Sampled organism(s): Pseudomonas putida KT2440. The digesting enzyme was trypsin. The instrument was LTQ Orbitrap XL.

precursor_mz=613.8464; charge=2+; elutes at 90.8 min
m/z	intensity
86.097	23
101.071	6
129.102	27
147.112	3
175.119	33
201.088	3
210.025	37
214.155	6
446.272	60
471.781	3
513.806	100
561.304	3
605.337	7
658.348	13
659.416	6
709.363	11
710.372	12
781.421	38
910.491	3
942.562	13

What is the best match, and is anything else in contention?
AEVRLPN[Deamidated]GTIR, 99%

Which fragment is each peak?
y1 = 175.12; y4 = 446.27; y5 = 561.30; y6 = 658.35; y9^2+ = 513.81; b2 = 201.09; b7 = 781.42; parent-17^2+ = 605.34; Imm-L/I = 86.10

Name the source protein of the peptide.
Large ribosomal subunit protein bL9 (rplI, Q88DF1), residues 112 to 122.